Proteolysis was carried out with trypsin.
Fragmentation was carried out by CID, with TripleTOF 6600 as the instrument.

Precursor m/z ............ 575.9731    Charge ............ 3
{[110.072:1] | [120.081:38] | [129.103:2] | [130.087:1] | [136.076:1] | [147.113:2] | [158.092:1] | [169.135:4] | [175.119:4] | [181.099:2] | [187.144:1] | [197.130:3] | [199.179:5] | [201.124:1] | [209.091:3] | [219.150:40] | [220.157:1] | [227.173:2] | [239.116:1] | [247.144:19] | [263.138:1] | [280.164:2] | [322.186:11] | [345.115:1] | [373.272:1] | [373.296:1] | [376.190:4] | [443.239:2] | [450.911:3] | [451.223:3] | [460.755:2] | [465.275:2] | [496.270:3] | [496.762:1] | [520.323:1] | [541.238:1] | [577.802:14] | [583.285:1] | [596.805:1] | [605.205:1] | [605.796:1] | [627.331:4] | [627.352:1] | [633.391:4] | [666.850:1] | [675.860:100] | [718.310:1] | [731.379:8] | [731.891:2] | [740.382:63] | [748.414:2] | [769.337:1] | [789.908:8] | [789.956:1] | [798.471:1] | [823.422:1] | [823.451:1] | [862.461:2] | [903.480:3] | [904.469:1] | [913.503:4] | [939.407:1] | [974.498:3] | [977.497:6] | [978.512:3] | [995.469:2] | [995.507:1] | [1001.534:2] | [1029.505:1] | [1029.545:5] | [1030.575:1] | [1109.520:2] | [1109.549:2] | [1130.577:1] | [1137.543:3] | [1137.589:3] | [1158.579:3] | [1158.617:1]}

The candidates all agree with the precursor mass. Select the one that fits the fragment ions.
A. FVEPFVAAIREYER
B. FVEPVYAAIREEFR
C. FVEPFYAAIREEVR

(B)

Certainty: 0.99
Identified fragments: 675.860 [y11^2]; 740.382 [y12^2]; 219.150 [a2]; 120.081 [imm. F]; 247.144 [b2]; 577.802 [y9^2]; 322.186 [y2]; 731.379 [y12-H2O^2]; 789.908 [y13^2]; 376.190 [b3]; 627.331 [y10^2]; 175.119 [y1]; 450.911 [y11^3]; 903.480 [y7-NH3]; 974.498 [y8-NH3]; 1137.589 [y9-NH3]; 451.223 [y3]; 197.130 [internal PV]; 496.270 [y8^2]; 460.755 [y7^2]; 136.076 [imm. Y]; 158.092 [y1-NH3]; 263.138 [internal VY]; 666.850 [y11-H2O^2]